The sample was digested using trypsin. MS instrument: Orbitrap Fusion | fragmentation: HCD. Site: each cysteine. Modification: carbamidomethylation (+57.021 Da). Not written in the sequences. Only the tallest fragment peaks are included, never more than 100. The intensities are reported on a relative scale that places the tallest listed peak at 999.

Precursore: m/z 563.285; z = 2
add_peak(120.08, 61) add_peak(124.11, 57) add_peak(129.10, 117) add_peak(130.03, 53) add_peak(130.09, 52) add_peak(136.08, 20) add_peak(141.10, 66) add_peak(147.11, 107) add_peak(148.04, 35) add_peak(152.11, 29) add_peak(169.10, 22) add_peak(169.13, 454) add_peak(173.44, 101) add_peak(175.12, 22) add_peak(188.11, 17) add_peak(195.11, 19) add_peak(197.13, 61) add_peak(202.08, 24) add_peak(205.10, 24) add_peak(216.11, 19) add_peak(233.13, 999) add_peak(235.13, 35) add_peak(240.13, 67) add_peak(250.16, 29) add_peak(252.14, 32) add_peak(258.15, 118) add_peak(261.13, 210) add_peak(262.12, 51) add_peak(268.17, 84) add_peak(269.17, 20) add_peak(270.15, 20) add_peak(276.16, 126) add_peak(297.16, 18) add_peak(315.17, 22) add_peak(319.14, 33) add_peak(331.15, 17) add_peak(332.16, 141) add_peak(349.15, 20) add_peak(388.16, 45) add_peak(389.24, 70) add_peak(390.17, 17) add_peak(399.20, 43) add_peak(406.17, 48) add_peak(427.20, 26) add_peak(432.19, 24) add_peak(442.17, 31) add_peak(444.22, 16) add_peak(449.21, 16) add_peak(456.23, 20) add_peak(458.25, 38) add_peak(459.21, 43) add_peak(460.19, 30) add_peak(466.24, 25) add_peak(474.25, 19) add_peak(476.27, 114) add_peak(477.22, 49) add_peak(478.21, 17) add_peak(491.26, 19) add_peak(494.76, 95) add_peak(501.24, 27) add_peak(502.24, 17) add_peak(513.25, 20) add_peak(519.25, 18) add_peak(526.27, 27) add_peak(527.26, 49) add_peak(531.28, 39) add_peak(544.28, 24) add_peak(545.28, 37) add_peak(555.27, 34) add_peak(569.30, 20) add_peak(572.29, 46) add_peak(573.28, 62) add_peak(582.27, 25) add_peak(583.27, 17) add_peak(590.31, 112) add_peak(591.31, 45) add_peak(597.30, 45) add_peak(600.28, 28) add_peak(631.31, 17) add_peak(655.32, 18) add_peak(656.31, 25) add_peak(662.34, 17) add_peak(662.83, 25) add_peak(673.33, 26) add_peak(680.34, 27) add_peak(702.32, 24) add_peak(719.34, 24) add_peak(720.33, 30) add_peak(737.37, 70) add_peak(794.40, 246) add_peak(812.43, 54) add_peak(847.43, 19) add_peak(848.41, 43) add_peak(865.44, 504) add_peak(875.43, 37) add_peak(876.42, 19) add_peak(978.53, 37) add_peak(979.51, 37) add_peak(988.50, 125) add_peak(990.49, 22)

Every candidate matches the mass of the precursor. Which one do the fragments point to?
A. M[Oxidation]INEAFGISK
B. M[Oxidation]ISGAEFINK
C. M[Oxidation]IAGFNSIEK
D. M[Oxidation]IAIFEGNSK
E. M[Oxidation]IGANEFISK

The answer is C. Matched b and y ion counts: 4 for A, 4 for B, 11 for C, 6 for D and 5 for E.

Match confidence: 0.99
Marked peaks: {"y1+": 147.11, "y2+": 276.16, "y3+": 389.24, "y4+": 476.27, "y5+": 590.31, "y6+": 737.37, "y7+": 794.40, "y8+": 865.44, "y9+": 978.53, "b2+": 261.13, "b3+": 332.16, "y1-H2O+": 129.10, "y1-NH3+": 130.09, "y2-H2O+": 258.15, "y5-NH3+": 573.28, "y8-H2O+": 847.43, "y8-NH3+": 848.41, "b2-CH4SO+": 197.13, "b3-CH4SO+": 268.17, "b7-CH4SO+": 673.33, "a2+": 233.13, "p-CH4SO++": 531.28, "internal NS": 202.08, "internal GF": 205.10, "internal NSI-H2O": 297.16, "internal NSI": 315.17, "internal FNS": 349.15, "internal GFNS": 406.17, "imm(F)": 120.08}